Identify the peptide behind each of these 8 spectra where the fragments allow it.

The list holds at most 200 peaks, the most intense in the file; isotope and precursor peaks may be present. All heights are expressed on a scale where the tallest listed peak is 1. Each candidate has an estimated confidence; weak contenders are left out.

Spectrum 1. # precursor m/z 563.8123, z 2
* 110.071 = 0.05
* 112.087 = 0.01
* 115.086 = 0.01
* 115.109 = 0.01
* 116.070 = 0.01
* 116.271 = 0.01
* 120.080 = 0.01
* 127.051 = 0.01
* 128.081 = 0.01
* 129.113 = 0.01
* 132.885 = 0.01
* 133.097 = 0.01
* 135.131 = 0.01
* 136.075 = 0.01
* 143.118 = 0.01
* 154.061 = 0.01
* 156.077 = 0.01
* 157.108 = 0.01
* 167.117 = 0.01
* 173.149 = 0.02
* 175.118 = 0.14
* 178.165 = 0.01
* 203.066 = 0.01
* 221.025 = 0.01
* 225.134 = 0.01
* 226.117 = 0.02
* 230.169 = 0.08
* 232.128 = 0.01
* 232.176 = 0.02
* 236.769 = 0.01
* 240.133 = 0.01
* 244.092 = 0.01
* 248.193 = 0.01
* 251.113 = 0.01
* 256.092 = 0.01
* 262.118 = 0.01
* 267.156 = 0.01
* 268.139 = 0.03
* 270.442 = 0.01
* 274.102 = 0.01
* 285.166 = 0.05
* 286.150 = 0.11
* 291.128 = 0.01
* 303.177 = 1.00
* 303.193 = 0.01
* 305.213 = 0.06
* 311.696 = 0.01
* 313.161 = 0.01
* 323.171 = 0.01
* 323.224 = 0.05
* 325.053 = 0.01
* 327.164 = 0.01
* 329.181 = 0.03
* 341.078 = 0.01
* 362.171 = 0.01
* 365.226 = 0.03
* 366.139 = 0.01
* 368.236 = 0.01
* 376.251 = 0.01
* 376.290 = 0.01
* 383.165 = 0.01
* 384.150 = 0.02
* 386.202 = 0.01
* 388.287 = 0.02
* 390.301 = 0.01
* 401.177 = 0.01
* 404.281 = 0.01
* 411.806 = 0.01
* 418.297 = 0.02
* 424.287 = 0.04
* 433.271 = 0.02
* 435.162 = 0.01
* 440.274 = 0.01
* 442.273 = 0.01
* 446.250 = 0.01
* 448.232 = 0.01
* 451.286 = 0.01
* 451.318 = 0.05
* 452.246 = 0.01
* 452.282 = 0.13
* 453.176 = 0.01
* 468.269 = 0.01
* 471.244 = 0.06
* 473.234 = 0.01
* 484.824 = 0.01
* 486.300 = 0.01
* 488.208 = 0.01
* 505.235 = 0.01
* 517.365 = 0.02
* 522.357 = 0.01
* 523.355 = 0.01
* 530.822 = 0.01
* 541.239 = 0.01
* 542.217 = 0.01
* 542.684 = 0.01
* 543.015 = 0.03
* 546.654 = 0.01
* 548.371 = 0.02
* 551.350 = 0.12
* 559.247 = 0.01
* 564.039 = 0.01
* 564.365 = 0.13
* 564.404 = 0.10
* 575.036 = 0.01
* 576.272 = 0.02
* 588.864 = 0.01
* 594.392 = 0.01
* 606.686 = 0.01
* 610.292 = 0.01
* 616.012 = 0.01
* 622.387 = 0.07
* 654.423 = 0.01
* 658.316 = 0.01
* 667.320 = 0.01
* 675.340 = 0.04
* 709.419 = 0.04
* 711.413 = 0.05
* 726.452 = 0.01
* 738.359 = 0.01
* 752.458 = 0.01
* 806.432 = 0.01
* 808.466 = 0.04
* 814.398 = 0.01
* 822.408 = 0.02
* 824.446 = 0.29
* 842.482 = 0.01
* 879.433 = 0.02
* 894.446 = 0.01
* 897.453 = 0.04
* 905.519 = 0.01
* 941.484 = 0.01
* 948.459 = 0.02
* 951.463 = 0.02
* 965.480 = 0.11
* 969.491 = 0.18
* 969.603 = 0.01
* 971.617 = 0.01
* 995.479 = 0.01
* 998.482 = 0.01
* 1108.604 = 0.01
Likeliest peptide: [TMTpro]-FVASN[Deamidated]QR
Confidence: near certain, 99%
Next best: -
PTMs: a TMTpro tag on the N-terminus and deamidation on N5
Fragment matches: y2 (303.177), b5 (824.446), y1 (175.118), b1 (452.282), b2 (551.350), y2-NH3 (286.150), b3 (622.387), whole tag (305.213), y2-H2O (285.166), b4 (709.419), a1 (424.287), y6 (675.340), y5 (576.272), b5-H2O (806.432), y3-NH3 (401.177), y5-NH3 (559.247), internal N[Deamidated]Q (244.092), a2 (523.355), imm(R-NH3) (112.087), y1-H2O (157.108), imm(F) (120.080), y4 (505.235), a3 (594.392), y4-NH3 (488.208), y6-NH3 (658.316), internal ASN[Deamidated]-H2O (256.092), internal ASN[Deamidated] (274.102), internal SN[Deamidated] (203.066), imm(R) (129.113)

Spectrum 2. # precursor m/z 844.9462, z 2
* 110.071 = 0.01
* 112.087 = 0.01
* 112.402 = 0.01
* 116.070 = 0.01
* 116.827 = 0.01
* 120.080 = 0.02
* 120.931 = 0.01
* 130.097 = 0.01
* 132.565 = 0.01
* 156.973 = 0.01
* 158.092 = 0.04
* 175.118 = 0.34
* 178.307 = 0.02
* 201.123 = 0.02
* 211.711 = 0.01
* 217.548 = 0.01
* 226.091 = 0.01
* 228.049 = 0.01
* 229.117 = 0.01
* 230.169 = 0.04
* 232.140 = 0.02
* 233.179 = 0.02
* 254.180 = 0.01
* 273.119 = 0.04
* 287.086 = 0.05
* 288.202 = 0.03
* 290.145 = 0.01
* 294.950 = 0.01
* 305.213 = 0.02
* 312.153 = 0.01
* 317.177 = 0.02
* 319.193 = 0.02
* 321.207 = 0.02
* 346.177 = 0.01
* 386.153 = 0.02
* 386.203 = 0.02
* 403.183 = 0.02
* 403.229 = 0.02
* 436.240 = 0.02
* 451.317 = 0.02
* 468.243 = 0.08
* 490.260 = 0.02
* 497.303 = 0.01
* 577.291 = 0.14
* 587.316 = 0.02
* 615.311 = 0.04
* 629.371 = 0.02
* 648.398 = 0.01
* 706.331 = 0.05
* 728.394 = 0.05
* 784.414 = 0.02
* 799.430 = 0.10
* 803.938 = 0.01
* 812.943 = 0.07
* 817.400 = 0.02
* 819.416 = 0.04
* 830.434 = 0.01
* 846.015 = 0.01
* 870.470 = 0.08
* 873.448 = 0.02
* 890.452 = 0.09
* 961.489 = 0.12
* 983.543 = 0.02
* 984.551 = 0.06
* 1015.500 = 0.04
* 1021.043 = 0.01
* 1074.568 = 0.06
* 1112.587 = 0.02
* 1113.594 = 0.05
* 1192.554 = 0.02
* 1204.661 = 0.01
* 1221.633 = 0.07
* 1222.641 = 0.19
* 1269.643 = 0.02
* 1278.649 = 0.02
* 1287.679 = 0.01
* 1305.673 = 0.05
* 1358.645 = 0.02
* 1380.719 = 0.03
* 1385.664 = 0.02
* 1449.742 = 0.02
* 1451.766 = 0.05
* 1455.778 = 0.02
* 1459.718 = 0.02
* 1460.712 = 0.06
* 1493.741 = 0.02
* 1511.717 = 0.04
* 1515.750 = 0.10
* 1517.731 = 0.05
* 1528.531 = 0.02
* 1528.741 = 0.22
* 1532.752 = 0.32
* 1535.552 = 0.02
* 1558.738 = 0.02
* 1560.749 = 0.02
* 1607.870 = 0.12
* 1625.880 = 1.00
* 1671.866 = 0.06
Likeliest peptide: [TMTpro]-M[Dioxidation]FLAALESSLDR
Confidence: very likely, 90%
Next best: -
PTMs: a TMTpro tag on the N-terminus and dioxidation on M1
Fragment matches: y1 (175.118), y5 (577.291), y9 (961.489), b4 (799.430), y8 (890.452), b5 (870.470), b1 (468.243), y11 (1221.633), y10 (1074.568), y6 (706.331), b3 (728.394), y2-NH3 (273.119), y7 (819.416), b2 (615.311), y1-NH3 (158.092), b7 (1112.587), whole tag (305.213), y3-NH3 (386.203), y4 (490.260), b6 (983.543), y3 (403.229), a2 (587.316), imm(F) (120.080), internal SSLD (403.183), imm(R-NH3) (112.087), y2 (290.145)

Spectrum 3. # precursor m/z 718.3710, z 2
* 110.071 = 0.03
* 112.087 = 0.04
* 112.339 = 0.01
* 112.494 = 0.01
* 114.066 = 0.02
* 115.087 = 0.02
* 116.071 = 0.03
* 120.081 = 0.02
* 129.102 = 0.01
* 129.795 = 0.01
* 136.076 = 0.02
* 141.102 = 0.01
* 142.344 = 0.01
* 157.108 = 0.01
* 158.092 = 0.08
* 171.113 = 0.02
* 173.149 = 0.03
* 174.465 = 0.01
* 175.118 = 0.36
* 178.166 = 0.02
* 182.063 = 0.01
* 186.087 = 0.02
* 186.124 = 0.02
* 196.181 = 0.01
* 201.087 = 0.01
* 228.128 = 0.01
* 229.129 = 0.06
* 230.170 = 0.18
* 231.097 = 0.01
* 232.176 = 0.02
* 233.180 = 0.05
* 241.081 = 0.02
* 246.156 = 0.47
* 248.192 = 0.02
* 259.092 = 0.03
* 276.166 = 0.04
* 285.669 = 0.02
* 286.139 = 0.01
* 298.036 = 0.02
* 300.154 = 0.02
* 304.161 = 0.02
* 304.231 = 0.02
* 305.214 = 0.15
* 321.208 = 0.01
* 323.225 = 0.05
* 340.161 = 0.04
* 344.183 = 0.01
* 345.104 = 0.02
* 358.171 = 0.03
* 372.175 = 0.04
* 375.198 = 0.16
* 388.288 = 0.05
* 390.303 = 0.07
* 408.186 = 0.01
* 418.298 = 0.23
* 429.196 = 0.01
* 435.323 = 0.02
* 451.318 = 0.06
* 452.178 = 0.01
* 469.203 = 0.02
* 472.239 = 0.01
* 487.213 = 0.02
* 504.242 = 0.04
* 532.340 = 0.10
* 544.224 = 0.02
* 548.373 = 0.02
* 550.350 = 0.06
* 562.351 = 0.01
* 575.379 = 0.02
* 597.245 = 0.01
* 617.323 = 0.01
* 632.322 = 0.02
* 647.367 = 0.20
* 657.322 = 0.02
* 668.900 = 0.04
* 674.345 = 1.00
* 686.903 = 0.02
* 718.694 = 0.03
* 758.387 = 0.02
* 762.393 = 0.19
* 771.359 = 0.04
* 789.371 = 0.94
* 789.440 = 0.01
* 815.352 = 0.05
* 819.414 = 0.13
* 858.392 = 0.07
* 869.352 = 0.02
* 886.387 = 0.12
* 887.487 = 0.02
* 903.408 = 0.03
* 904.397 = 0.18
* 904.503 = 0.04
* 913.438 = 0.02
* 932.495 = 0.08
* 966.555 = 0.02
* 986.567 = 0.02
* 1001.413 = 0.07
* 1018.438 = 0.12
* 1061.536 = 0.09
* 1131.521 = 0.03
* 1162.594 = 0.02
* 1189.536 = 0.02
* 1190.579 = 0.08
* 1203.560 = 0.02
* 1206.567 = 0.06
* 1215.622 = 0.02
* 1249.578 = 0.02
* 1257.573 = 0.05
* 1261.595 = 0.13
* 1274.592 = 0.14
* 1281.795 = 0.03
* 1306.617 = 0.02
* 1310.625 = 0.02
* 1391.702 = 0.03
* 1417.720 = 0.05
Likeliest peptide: [TMTpro]-LNN[Deamidated]DGLEEAR
Confidence: near certain, 99%
Next best: -
PTMs: a TMTpro tag on the N-terminus and deamidation on N3
Fragment matches: y6 (674.345), y7 (789.371), y2 (246.156), y1 (175.118), b1 (418.298), b3 (647.367), b4 (762.393), y8 (904.397), y3 (375.198), whole tag (305.214), b5 (819.414), y9 (1018.438), y8-H2O (886.387), b2 (532.340), b7 (1061.536), b8 (1190.579), b6 (932.495), y1-NH3 (158.092), a1 (390.303), y9-NH3 (1001.413), y2-NH3 (229.129), internal LEE (372.175), y4 (504.242), y7-H2O (771.359), a6 (904.503), imm(R-NH3) (112.087), internal EE (259.092), y3-NH3 (358.171), a8 (1162.594), internal NN[Deamidated]D (345.104), internal GL (171.113), y6-NH3 (657.322), y4-NH3 (487.213), internal EE-H2O (241.081), internal GLE (300.154), y5 (617.323), internal EA (201.087), internal GLEE (429.196), internal DGL (286.139), internal EE-CO (231.097), y1-H2O (157.108)

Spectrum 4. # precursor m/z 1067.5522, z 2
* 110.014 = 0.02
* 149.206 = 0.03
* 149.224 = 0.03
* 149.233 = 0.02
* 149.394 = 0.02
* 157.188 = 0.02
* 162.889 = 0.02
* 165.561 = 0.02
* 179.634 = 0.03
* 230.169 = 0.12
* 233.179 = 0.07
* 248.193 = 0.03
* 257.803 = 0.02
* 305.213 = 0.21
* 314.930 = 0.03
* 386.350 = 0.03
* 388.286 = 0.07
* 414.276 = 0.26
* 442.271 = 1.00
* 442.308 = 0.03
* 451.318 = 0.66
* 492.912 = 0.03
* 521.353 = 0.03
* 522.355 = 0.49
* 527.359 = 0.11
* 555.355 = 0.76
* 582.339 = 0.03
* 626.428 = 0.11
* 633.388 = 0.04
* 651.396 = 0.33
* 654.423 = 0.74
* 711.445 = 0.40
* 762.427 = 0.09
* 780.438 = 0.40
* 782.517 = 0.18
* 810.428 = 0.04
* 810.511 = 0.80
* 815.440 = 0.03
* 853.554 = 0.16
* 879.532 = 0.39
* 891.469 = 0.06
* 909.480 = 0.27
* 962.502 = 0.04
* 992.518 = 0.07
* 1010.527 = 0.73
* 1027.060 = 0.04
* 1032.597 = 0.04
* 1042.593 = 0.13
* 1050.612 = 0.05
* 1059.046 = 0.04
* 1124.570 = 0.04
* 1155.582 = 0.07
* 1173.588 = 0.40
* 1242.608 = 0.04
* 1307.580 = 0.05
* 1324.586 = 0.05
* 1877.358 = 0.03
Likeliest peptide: [+304.2071]-HLVGVC[+45.9877]YTEEEAK[+304.2071] selected as M+2
Confidence: very likely, 90%
Next best: -
Fragment matches: b1 (442.271), b5 (810.511), b2 (555.355), b3 (654.423), y6 (1010.527), y1 (451.318), y2 (522.355), b4 (711.445), y7 (1173.588), y4 (780.438), y3 (651.396), y5 (909.480), a1 (414.276), whole tag (305.213), a5 (782.517), a2 (527.359), a3 (626.428), y4-H2O (762.427), y6-H2O (992.518), y7-H2O (1155.582), y5-H2O (891.469), y3-H2O (633.388)

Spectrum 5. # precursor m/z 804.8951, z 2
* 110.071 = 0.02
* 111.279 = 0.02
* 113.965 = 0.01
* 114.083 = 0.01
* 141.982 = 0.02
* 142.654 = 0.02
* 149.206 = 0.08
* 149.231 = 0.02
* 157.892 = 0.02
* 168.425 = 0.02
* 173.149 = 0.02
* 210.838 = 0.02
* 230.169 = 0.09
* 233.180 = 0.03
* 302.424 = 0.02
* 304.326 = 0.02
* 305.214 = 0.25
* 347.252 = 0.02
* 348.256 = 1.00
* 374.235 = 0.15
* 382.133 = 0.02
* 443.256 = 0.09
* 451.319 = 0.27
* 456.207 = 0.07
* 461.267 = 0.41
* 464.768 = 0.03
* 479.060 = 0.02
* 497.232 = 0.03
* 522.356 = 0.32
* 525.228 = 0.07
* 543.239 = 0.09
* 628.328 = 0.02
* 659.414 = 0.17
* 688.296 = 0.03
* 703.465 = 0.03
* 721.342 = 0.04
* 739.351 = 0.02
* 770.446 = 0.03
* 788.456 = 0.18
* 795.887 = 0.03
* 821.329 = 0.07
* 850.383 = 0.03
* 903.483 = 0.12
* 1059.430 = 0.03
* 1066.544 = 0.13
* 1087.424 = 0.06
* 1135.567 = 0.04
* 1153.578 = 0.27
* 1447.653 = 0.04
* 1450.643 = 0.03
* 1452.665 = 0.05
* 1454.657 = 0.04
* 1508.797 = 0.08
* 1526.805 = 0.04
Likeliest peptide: [+304.2071]-C[+47.9847]SYDEHAK[+304.2071]
Confidence: toss-up, 40%
Next best: none of these (toss-up, 60%)
Fragment matches: y2 (522.356), y1 (451.319), y7 (1153.578), whole tag (305.214), y4 (788.456), y3 (659.414), y6 (1066.544), y5 (903.483), b2 (543.239), b1 (456.207), b2-H2O (525.228), b4 (821.329), b6 (1087.424), y7-H2O (1135.567), prec-H2O 2+ (795.887), y4-H2O (770.446), b3-H2O (688.296), a6 (1059.430), internal DEH (382.133), imm(H) (110.071)

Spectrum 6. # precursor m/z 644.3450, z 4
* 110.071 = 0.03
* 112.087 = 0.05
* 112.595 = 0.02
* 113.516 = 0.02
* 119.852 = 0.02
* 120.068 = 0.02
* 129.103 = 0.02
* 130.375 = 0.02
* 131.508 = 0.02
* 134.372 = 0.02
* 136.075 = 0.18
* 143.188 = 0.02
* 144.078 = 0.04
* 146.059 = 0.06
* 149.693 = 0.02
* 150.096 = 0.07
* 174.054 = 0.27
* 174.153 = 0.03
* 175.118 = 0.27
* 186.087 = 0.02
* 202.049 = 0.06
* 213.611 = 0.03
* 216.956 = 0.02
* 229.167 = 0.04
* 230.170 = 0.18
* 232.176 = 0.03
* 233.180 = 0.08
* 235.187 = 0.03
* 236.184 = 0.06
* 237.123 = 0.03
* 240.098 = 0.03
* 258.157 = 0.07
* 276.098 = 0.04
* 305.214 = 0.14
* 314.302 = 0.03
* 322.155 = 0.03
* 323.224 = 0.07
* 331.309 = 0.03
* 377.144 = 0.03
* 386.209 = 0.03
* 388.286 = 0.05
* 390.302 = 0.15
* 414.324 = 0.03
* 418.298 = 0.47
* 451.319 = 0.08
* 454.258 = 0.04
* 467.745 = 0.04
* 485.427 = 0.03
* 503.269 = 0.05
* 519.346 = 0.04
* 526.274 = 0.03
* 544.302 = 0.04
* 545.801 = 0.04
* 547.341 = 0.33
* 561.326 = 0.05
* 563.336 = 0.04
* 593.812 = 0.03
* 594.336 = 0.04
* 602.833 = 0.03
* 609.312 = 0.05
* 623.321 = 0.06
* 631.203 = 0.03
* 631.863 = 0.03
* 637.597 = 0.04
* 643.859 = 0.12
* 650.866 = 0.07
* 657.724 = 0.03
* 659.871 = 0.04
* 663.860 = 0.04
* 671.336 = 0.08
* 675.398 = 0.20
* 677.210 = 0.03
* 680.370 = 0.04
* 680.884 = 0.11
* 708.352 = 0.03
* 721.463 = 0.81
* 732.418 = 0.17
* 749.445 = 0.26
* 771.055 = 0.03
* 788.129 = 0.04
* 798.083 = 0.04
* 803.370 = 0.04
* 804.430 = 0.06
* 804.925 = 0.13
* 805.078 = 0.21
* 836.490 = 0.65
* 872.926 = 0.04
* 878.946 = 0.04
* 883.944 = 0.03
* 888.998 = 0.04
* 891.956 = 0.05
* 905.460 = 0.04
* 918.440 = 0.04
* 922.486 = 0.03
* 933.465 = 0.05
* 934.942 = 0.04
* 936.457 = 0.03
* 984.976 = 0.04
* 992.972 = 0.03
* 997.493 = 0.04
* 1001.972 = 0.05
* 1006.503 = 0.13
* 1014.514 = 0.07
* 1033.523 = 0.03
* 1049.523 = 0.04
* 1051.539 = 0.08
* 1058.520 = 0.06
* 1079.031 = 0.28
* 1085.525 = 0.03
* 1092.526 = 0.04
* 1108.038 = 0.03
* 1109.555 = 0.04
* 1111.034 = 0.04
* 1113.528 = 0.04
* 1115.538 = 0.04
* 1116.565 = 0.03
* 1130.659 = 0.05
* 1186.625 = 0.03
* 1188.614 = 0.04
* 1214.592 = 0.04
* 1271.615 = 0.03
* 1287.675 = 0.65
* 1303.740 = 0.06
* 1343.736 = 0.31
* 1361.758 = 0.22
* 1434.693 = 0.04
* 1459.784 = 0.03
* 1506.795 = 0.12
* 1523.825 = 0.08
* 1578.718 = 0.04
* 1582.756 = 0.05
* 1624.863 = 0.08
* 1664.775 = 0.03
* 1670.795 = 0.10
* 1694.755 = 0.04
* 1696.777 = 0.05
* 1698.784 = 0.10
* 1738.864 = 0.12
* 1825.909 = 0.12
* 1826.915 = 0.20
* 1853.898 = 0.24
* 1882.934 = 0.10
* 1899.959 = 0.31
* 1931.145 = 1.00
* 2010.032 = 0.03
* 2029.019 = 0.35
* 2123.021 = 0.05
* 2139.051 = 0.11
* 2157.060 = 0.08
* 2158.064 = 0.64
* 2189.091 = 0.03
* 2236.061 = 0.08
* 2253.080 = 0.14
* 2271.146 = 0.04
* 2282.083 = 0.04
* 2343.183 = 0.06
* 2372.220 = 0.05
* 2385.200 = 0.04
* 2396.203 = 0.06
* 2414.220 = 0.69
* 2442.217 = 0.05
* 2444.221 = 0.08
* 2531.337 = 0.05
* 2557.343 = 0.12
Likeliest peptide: [TMTpro]-IEQGW[Dioxidation]TYGPVRDDNK[TMTpro]R
Confidence: very likely, 90%
Next best: -
PTMs: a TMTpro tag on the N-terminus, dioxidation on W5 and a TMTpro tag on K15
Fragment matches: y3 (721.463), prec 2+ (1287.675), y4 (836.490), b1 (418.298), b2 (547.341), y13 (1899.959), y9-NH3 (1343.736), y15 2+ (1079.031), y1 (175.118), b13 (1853.898), y12-NH3 isotope (1826.915), b3 (675.398), imm(Y) (136.075), b4 (732.418), a1 (390.302), whole tag (305.214), b12 (1738.864), y12-NH3 (1825.909), y10-NH3 (1506.795), y15-H2O (2139.051), y9 2+ (680.884), y13-NH3 (1882.934), y15 (2157.060), y11 (1624.863), b6 (1051.539), y10 (1523.825), y14 2+ (1014.514), y11-NH3 2+ (804.430), y8 (1303.740), imm(R-NH3) (112.087), b5-NH3 (933.465), a2 (519.346), y9 3+ (454.258), y6-NH3 2+ (545.801), b7 (1214.592), y5-NH3 2+ (467.745), internal GW[Dioxidation] (276.098), b13-H2O 2+ (918.440), b8 (1271.615), b6-H2O (1033.523), internal GW[Dioxidation]T (377.144), internal QG (186.087)

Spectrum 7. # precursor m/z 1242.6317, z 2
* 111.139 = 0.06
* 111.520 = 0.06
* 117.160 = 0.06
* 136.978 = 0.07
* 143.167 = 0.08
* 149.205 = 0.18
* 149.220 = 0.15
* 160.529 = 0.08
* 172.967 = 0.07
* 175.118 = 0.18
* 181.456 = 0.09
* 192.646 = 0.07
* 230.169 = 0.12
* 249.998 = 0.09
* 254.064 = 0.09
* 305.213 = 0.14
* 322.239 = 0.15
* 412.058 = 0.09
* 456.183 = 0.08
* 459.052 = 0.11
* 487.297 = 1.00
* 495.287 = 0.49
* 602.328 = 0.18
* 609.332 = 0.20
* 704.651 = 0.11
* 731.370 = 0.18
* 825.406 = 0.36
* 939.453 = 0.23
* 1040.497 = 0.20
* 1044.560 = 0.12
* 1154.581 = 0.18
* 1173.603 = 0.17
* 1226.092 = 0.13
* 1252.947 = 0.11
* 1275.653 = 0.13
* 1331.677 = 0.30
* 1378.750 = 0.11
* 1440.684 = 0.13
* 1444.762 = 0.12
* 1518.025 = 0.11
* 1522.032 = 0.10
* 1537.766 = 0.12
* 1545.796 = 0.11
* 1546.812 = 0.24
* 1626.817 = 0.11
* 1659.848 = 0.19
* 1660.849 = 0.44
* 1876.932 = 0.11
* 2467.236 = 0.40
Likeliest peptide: [TMTpro]-W[Trp->Kynurenin]NTDNTLGTEITVEDQLAR
Confidence: very likely, 90%
Next best: -
PTMs: a TMTpro tag on the N-terminus and oxidation to kynurenine on W1
Fragment matches: y4 (487.297), b1 (495.287), b4 (825.406), y12 (1331.677), b5 (939.453), b2 (609.332), b6 (1040.497), y15 (1659.848), y1 (175.118), y5 (602.328), y6 (731.370), y10 (1173.603), whole tag (305.213), b10 (1440.684), y9 (1044.560), y13 (1444.762), y14 (1545.796)

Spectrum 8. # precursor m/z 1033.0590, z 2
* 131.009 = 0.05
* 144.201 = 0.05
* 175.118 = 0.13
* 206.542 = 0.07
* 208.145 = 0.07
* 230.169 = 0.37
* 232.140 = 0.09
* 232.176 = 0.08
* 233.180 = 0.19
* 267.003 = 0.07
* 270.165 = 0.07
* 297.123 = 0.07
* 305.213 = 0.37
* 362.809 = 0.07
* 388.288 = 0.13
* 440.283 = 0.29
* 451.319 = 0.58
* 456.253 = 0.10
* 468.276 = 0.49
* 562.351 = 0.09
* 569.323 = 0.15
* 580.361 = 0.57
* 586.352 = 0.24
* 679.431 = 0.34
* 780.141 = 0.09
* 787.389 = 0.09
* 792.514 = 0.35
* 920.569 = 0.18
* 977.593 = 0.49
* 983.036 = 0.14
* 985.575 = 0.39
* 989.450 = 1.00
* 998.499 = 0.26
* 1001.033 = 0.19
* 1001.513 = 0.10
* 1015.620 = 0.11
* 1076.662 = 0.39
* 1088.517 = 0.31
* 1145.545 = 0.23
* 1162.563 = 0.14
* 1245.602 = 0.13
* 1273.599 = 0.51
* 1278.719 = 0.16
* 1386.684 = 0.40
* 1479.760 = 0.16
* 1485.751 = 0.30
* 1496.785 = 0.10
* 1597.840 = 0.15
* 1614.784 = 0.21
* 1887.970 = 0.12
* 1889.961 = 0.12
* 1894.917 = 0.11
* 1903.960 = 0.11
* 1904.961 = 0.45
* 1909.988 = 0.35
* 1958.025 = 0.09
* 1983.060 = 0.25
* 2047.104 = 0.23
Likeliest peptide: [TMTpro]-YTW[Dioxidation]SDVGQLVEK[TMTpro]
Confidence: very likely, 90%
Next best: -
PTMs: a TMTpro tag on the N-terminus, dioxidation on W3 and a TMTpro tag on K12
Fragment matches: b5 (989.450), y1 (451.319), y2 (580.361), b8 (1273.599), y6 (977.593), b1 (468.276), b9 (1386.684), y7 (1076.662), whole tag (305.213), y4 (792.514), y3 (679.431), b6 (1088.517), b10 (1485.751), a1 (440.283), b7 (1145.545), b11 (1614.784), y5 (920.569), y9 (1278.719), y10-NH3 (1479.760), b2 (569.323), y11 (1597.840), a8 (1245.602), y10 (1496.785), b3 (787.389), y2-H2O (562.351)

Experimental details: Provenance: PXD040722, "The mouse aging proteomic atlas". In terms of species, the sample is from Mus musculus. Proteins were cut into peptides with trypsin. Data were collected on Orbitrap Fusion Lumos.